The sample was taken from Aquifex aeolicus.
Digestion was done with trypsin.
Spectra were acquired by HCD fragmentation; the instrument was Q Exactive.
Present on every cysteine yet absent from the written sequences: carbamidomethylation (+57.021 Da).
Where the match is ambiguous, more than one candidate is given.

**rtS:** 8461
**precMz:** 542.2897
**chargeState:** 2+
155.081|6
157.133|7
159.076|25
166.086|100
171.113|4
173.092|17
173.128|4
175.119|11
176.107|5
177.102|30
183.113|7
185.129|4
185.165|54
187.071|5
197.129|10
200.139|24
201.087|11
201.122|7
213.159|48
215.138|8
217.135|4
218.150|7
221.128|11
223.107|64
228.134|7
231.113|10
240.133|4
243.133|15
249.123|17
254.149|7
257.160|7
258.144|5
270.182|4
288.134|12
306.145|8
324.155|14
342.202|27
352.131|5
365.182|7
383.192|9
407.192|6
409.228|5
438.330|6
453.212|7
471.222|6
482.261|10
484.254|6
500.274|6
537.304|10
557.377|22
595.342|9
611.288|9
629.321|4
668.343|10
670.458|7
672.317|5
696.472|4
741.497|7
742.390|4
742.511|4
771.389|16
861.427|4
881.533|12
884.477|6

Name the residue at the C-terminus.
Phenylalanine, written F.

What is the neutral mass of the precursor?
1082.565 Da, obtained as 2 × (m/z − 1.00728).

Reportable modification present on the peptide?
Modifications to report: none.

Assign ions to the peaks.
166.086 y1 | 223.107 y2 | 324.155 y3 | 471.222 y4 | 213.159 b2 | 342.202 b3 | 306.145 y3-H2O | 453.212 y4-H2O | 611.288 y6-H2O | 595.342 b6-H2O | 185.165 a2 | 159.076 internal-GT | 171.113 internal-IG | 215.138 internal-LE-CO | 221.128 internal-TF-CO | 231.113 internal-TF-H2O | 243.133 internal-LE | 249.123 internal-TF | 407.192 internal-GTFT

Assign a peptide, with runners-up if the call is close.
VLEIGTFTGF (99%)

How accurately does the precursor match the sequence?
Since the calculated m/z is 542.2897, the error works out to 0.0 ppm.

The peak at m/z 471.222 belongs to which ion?
Identity of m/z 471.222: y4 - the last 4 residues (FTGF), charge 1+.

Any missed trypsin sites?
Count: 0.